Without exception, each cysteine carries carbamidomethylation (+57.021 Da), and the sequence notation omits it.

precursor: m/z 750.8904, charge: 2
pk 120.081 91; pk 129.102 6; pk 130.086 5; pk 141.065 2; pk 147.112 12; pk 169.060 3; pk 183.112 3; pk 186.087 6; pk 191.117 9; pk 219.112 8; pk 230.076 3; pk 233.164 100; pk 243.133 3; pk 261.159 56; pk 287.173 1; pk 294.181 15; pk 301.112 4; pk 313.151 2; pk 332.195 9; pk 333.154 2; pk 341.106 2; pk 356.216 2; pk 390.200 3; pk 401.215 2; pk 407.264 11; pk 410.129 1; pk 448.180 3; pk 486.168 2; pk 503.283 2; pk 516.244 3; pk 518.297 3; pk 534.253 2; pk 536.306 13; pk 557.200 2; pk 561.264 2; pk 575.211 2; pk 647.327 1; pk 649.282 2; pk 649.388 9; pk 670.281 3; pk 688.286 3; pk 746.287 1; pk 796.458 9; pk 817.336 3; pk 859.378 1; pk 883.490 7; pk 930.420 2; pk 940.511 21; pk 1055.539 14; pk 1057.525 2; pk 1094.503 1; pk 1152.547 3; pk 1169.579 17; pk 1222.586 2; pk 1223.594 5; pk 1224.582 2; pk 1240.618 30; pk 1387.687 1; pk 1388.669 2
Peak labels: immonium F (120.081); y1-H2O (129.102); y1-NH3 (130.086); y1 (147.112); internal AN (186.087); internal FA-CO (191.117); internal FA (219.112); internal ND (230.076); a2 (233.164); internal LE (243.133); b2 (261.159); y2 (294.181); internal AND (301.112); b3 (332.195); internal FAN (333.154); internal LEL (356.216); internal FLE (390.200); y3 (407.264); internal FAND (448.180); internal FLEL (503.283); y4-H2O (518.297); y4 (536.306); b5 (561.264); y5 (649.388); b7-NH3 (688.286); y6 (796.458); y7 (883.490); y8 (940.511); y9 (1055.539); b10 (1094.503); y10-NH3 (1152.547); y10 (1169.579); y11-NH3 (1223.594); y11 (1240.618); y12 (1387.687)
Interpretation: LFANDGSFLELFK, 99%
Chemical formula: C72H105N15O20
Monoisotopic mass: 1499.7660 Da
Share of listed intensity explained: 91%
Backbone bonds with an ion: 12 of 12
Source protein: Telomerase RNA component interacting RNase (TRIR, Q9BQ61)
Residues: 58-70
Precursor neutral mass: 1499.766 Da

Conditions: The sample is from Homo sapiens. Sample details: strain: K562; treatment: none (nuclear proteome); extract: nuclear extract, FASP digest; method: label-free, UPS2 spike-in. The fragments were produced by HCD.